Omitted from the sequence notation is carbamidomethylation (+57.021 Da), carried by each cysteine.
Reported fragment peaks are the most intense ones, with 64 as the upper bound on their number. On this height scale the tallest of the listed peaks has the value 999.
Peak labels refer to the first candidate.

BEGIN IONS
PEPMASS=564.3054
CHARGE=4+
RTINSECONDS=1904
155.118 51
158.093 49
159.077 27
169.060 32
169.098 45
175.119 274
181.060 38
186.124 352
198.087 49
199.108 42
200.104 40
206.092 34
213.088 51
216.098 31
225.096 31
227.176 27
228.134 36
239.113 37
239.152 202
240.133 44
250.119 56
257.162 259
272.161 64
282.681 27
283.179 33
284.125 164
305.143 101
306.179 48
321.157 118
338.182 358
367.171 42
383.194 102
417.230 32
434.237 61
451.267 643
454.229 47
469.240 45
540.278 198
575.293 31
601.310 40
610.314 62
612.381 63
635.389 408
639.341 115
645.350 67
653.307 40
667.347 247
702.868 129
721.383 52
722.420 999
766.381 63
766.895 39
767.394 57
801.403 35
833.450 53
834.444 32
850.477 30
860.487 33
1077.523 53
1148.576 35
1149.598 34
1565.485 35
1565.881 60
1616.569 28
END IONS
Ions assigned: 175.119 = y1 +R | 338.182 = y2 +Y | 451.267 = y3 +L | 282.681 = y4^2+ +L | 635.389 = y5 +A | 722.420 = y6 +S | 850.477 = y7 +Q | 186.124 = b2 +GK | 257.162 = b3 +A | 469.240 = b5 +PD | 540.278 = b6 +A | 639.341 = b7 +V | 667.347 = b13^2+ | 702.868 = b14^2+ +A | 766.895 = b15^2+ +Q | 158.093 = y1-NH3 | 321.157 = y2-NH3 | 434.237 = y3-NH3 | 833.450 = y7-NH3 | 417.230 = y7-NH3^2+ | 169.098 = b2-NH3 | 239.152 = b3-H2O | 240.133 = b3-NH3 | 801.403 = b16-H2O^2+ | 159.077 = internal-SA | 198.087 = internal-TN-H2O | 200.104 = internal-AQ | 213.088 = internal-PD | 216.098 = internal-TN | 227.176 = internal-LL | 239.113 = internal-TH | 272.161 = internal-SAL | 284.125 = internal-APD | 367.171 = internal-THQ | 383.194 = internal-PDAV | 767.394 = b15^2+ 13C
Plausible peptides:
  GKAPDAVLTHQTNAQSALLYR, probability 99%
Chemical formula: C98H160N30O31
Explained intensity: 81%
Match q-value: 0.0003
Measured neutral mass: 2253.192 Da
Residues the ladder does not order: G1-K2, P4-D5, L8-N13

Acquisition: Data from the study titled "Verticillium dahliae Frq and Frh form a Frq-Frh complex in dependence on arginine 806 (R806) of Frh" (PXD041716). Organism of origin: Verticillium dahliae JR2. The study tests whether the clock proteins Frq and Frh of the plant pathogenic fungus Verticillium dahliae form a complex, and whether this depends on arginine 806 of Frh. GFP pull-downs from strains expressing Frh-GFP or Frh(R806H)-GFP were compared with a wild-type control carrying free GFP, in three biological replicates. Proteins were proteolysed with trypsin. Fragment spectra were generated by HCD and measured on Q Exactive HF.